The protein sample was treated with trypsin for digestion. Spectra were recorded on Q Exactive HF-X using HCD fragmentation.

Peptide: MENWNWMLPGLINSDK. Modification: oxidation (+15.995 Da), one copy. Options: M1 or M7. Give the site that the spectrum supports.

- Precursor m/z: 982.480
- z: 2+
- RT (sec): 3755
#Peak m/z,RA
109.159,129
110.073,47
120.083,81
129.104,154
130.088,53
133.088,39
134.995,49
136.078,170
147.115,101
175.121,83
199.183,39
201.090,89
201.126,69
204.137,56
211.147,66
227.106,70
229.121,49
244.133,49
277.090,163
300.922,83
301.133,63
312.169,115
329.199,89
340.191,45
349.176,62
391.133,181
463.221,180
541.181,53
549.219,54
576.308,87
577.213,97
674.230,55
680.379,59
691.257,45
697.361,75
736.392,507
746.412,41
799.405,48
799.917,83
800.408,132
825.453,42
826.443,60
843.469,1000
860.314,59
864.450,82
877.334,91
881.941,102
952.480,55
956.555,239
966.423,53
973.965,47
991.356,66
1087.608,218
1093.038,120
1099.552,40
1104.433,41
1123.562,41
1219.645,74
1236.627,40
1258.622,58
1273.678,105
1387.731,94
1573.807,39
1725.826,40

Putting the modification on M1 matches b(2) at 277.090, b(3) at 391.133 and y(10) at 1087.608; putting it on M7 does not. The site is M1, that is, M[Oxidation]ENWNWMLPGLINSDK.

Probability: 0.90
Fragment matches:
| m/z | ion |
|---|---|
| 147.115 | y(1) |
| 349.176 | y(3) |
| 463.221 | y(4) |
| 576.308 | y(5) |
| 746.412 | y(7) |
| 843.469 | y(8) |
| 956.555 | y(9) |
| 1087.608 | y(10) |
| 1273.678 | y(11) |
| 1387.731 | y(12) |
| 1573.807 | y(13) |
| 277.090 | b(2) |
| 391.133 | b(3) |
| 577.213 | b(4) |
| 691.257 | b(5) |
| 877.334 | b(6) |
| 129.104 | y(1)-H2O |
| 130.088 | y(1)-NH3 |
| 244.133 | y(2)-H2O |
| 825.453 | y(8)-H2O |
| 826.443 | y(8)-NH3 |
| 674.230 | b(5)-NH3 |
| 860.314 | b(6)-NH3 |
| 991.356 | b(7)-NH3 |
| 1104.433 | b(8)-NH3 |
| 549.219 | a(4) |
| 973.965 | prec-NH3^2 |
| 211.147 | internal LP |
| 301.133 | internal NW |